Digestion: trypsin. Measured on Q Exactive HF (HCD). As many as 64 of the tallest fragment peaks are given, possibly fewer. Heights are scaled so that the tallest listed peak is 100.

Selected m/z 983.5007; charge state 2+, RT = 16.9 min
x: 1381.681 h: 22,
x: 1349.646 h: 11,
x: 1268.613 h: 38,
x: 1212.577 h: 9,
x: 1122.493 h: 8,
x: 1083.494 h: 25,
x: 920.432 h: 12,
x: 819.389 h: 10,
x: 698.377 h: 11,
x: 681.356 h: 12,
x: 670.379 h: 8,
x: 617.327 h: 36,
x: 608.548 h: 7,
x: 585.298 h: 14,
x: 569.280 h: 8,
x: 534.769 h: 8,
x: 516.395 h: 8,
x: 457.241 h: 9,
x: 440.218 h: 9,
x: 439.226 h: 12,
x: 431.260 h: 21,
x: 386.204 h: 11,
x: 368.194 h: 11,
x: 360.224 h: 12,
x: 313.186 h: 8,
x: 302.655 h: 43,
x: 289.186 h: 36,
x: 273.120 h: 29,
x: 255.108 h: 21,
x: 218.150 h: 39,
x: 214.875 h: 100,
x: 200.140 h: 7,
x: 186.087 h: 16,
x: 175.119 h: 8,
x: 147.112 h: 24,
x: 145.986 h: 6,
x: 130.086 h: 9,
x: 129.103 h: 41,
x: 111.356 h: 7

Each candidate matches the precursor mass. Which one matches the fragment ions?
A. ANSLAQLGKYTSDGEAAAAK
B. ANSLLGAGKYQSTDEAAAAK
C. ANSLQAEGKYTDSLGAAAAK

A, namely ANSLAQLGKYTSDGEAAAAK. How many b and y ions match? 16 for A, 8 for B and 10 for C.

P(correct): 0.99
Fragment assignments: 147.112 y1 +K | 218.150 y2 +A | 289.186 y3 +A | 360.224 y4 +A | 431.260 y5 +A | 617.327 y7 +GE | 819.389 y9 +SD | 920.432 y10 +T | 1083.494 y11 +Y | 1268.613 y13 +GK | 186.087 b2 +AN | 273.120 b3 +S | 386.204 b4 +L | 457.241 b5 +A | 585.298 b6 +Q | 698.377 b7 +L | 129.103 y1-H2O | 130.086 y1-NH3 | 200.140 y2-H2O | 255.108 b3-H2O | 368.194 b4-H2O | 439.226 b5-H2O | 440.218 b5-NH3 | 681.356 b7-NH3 | 313.186 internal-LAQ